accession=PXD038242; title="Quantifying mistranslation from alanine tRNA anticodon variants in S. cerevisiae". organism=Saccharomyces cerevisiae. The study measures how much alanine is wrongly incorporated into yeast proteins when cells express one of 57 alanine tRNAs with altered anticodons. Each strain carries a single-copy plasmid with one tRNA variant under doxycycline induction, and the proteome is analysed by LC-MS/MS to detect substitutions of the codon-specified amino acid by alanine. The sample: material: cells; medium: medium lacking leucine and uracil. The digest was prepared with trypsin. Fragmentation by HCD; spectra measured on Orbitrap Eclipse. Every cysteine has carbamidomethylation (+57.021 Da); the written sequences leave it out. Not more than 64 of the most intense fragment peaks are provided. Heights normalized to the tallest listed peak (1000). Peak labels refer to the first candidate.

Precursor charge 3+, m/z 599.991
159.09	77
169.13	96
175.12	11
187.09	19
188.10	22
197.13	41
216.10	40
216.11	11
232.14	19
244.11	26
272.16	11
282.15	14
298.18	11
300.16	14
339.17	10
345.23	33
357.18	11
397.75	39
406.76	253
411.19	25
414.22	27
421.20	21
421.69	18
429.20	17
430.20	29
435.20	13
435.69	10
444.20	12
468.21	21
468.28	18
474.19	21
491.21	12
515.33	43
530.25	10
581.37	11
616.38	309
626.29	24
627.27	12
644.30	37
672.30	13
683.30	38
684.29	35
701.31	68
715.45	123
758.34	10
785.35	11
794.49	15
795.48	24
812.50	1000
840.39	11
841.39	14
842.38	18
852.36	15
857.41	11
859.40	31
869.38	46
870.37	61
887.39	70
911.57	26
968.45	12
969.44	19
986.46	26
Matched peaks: y1 +R 175.12; y2 +G 232.14; y3 +L 345.23; y4 +K(ac) 515.33; y5 +T 616.38; y6 +V 715.45; y7 +P 812.50; y7²⁺ 406.76; y8 +V 911.57; b2 +NT 216.10; b4 +EE 474.19; b5 +K(ac) 644.30; b6 +G 701.31; b7 +W 887.39; b7²⁺ 444.20; b8 +V 986.46; y7-H2O 794.49; y7-NH3 795.48; y7-H2O²⁺ 397.75; b5-H2O 626.29; b6-H2O 683.30; b6-NH3 684.29; b7-H2O 869.38; b7-NH3 870.37; b7-H2O²⁺ 435.20; b7-NH3²⁺ 435.69; b8-H2O 968.45; b8-NH3 969.44; a2 188.10; a7 859.40; int. VP-CO 169.13; int. VP 197.13; int. GW-CO 216.11; int. GW 244.11; int. TK(ac) 272.16; int. EK(ac)-H2O 282.15; int. PVT 298.18; int. EK(ac) 300.16; int. EK(ac)G-H2O 339.17; int. EK(ac)G 357.18; int. EEK(ac)-H2O 411.19; int. K(ac)GW 414.22; int. EEK(ac) 429.20; int. PVTK(ac) 468.28; int. TEEK(ac) 530.25; int. PVTK(ac)L 581.37; W immonium 159.09
Call: NTEEK(ac)GWVPVTK(ac)LGR
Confidence in the match: 90%
Not ruled out: none close
Calculated mass: 1796.9421 Da
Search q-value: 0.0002
From protein: Small ribosomal subunit protein uS5 (RPS2, P25443)
Protein positions: 29-43
Order not fixed by the main ion series: N1-T2